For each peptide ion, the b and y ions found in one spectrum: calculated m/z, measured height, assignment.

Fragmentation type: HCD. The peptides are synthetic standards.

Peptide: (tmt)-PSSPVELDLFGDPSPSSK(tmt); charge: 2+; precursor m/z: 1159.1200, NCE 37
{1486.763, 110} "b12"
{1371.736, 20} "b11"
{1314.714, 40} "b10"
{1263.678, 40} "y10"
{1167.646, 80} "b9"
{1150.594, 80} "y9"
{1054.562, 240} "b8"
{1003.526, 80} "y8"
{946.504, 20} "y7"
{939.535, 70} "b7"
{831.477, 999} "y6"
{826.451, 220} "b6"
{734.425, 60} "y5"
{697.408, 100} "b5"
{647.393, 350} "y4"
{501.287, 260} "b3"
{463.308, 100} "y2"
{414.255, 130} "b2"
{376.276, 130} "y1"

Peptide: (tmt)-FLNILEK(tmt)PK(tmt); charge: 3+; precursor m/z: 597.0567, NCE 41
{1299.840, 30} "y7"
{1185.797, 20} "y6"
{1072.713, 120} "y5"
{959.576, 250} "b6"
{830.534, 210} "b5"
{717.450, 330} "b4"
{706.966, 130} "y8++"
{658.921, 120} "b7++"
{650.424, 120} "y7++"
{604.366, 549} "b3"
{593.402, 70} "y6++"
{536.860, 120} "y5++"
{490.323, 220} "b2"
{480.318, 60} "y4++"
{473.328, 999} "y2"
{415.797, 170} "y3++"
{377.239, 420} "b1"
{376.276, 220} "y1"

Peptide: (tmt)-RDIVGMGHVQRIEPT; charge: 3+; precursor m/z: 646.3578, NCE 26
{1036.553, 69} "y9"
{958.534, 103} "b7"
{901.513, 69} "b6"
{860.978, 947} "b13++"
{842.473, 276} "y7"
{796.456, 172} "b12++"
{743.405, 344} "y6"
{739.914, 69} "b11++"
{718.888, 52} "y13++"
{661.864, 86} "b10++"
{615.346, 121} "y5"
{597.834, 379} "b9++"
{584.301, 69} "y10++"
{548.300, 603} "b8++"
{518.780, 103} "y9++"
{501.298, 52} "b2"
{490.270, 224} "y8++"
{479.771, 103} "b7++"
{451.260, 155} "b6++"
{385.740, 69} "b5++"
{357.229, 69} "b4++"
{307.695, 52} "b3++"
{251.153, 121} "b2++"
{217.118, 999} "y2"
{120.066, 86} "y1"

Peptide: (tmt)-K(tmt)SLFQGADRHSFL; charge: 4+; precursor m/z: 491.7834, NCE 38
{902.448, 110} "y8"
{774.389, 70} "y6"
{731.433, 140} "b9++"
{659.362, 60} "y5"
{653.382, 310} "b8++"
{611.677, 70} "b12+++"
{595.869, 90} "b7++"
{562.654, 400} "b11+++"
{560.350, 310} "b6++"
{533.644, 350} "b10+++"
{531.839, 549} "b5++"
{487.957, 559} "b9+++"
{467.810, 789} "b4++"
{394.276, 999} "b3++"
{337.734, 270} "b2++"
{294.218, 140} "b1++"
{279.170, 120} "y2"
{132.102, 240} "y1"

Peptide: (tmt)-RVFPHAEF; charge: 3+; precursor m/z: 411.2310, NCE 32
{729.461, 60} "b4"
{632.408, 50} "b3"
{533.803, 70} "b7++"
{469.282, 190} "b6++"
{433.764, 999} "b5++"
{386.271, 10} "b1"
{365.234, 320} "b4++"
{316.708, 80} "b3++"
{243.174, 10} "b2++"
{193.639, 20} "b1++"
{166.086, 150} "y1"

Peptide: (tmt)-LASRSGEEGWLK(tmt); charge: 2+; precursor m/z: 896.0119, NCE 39
{1415.748, 80} "b11"
{1302.664, 60} "b10"
{1134.599, 130} "y8"
{1116.585, 110} "b9"
{1059.563, 200} "b8"
{1047.567, 60} "y7"
{930.521, 300} "b7"
{861.503, 120} "y5"
{732.461, 220} "y4"
{724.888, 50} "y11++"
{708.378, 70} "b11++"
{689.370, 50} "y10++"
{675.439, 120} "y3"
{657.424, 190} "b4"
{651.836, 90} "b10++"
{501.323, 140} "b3"
{489.360, 250} "y2"
{465.764, 50} "b7++"
{414.291, 280} "b2"
{376.276, 999} "y1"
{343.254, 350} "b1"

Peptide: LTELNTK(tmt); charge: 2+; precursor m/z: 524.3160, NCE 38
{934.541, 40} "y6"
{833.493, 230} "y5"
{704.450, 410} "y4"
{591.366, 999} "y3"
{571.309, 20} "b5"
{477.323, 519} "y2"
{376.276, 450} "y1"
{344.182, 170} "b3"
{215.139, 360} "b2"

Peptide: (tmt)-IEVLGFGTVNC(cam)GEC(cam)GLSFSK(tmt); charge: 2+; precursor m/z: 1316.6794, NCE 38
{1487.682, 50} "y11"
{1373.639, 50} "y10"
{1213.608, 80} "y9"
{1046.608, 90} "b8"
{1027.544, 130} "y7"
{945.561, 90} "b7"
{888.539, 120} "b6"
{867.514, 150} "y6"
{810.492, 70} "y5"
{741.471, 400} "b5"
{697.408, 300} "y4"
{684.449, 380} "b4"
{610.376, 130} "y3"
{571.365, 599} "b3"
{472.297, 999} "b2"
{463.308, 330} "y2"
{376.276, 410} "y1"
{343.254, 380} "b1"

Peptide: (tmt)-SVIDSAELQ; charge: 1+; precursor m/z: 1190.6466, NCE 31
{1044.578, 460} "b8"
{931.493, 999} "b7"
{802.451, 410} "b6"
{731.414, 400} "b5"
{644.382, 909} "b4"
{529.355, 310} "b3"
{416.271, 380} "b2"
{317.202, 180} "b1"

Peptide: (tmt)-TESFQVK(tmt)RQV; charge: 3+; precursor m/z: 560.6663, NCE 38
{921.488, 105} "b6"
{858.572, 53} "y5"
{822.419, 421} "b5"
{759.504, 79} "y4"
{717.927, 79} "b8++"
{694.361, 552} "b4"
{675.391, 315} "y9++"
{639.877, 736} "b7++"
{610.869, 605} "y8++"
{567.353, 158} "y7++"
{547.292, 999} "b3"
{493.819, 79} "y6++"
{460.260, 526} "b2"
{429.790, 79} "y5++"
{402.246, 105} "y3"
{380.256, 53} "y4++"
{331.218, 158} "b1"
{246.145, 53} "y2"
{118.086, 53} "y1"

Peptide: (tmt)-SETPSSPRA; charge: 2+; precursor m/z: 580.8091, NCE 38
{844.416, 247} "y8"
{818.409, 909} "b6"
{731.377, 404} "b5"
{715.373, 449} "y7"
{614.326, 449} "y6"
{547.292, 999} "b3"
{536.285, 449} "b8++"
{446.245, 741} "b2"
{343.209, 303} "y3"
{317.202, 180} "b1"

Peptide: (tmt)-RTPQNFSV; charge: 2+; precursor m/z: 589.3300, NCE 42
{973.542, 20} "b6"
{826.473, 340} "b5"
{712.430, 150} "b4"
{691.341, 60} "y6"
{584.372, 200} "b3"
{530.790, 190} "b7++"
{487.274, 210} "b6++"
{413.740, 999} "b5++"
{386.271, 230} "b1"
{356.719, 330} "b4++"
{205.118, 340} "y2"
{118.086, 140} "y1"

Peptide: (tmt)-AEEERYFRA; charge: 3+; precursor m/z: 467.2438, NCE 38
{688.335, 180} "b4"
{577.788, 270} "b7++"
{559.292, 999} "b3"
{556.288, 669} "y4"
{550.262, 150} "y8++"
{504.253, 180} "b6++"
{485.741, 160} "y7++"
{430.250, 879} "b2"
{422.722, 450} "b5++"
{421.219, 929} "y6++"
{393.224, 320} "y3"
{356.698, 270} "y5++"
{301.207, 340} "b1"
{278.648, 30} "y4++"
{246.156, 100} "y2"

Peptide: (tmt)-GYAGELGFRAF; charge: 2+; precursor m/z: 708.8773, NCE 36
{1130.563, 120} "y10"
{1024.530, 160} "b8"
{967.500, 220} "y9"
{896.462, 180} "y8"
{877.462, 559} "b7"
{839.441, 30} "y7"
{820.440, 330} "b6"
{710.398, 420} "y6"
{707.356, 999} "b5"
{626.338, 60} "b10++"
{597.314, 100} "y5"
{590.819, 320} "b9++"
{578.314, 150} "b4"
{540.293, 50} "y4"
{521.292, 200} "b3"
{450.255, 220} "b2"
{393.224, 50} "y3"
{287.192, 230} "b1"
{237.123, 110} "y2"
{166.086, 140} "y1"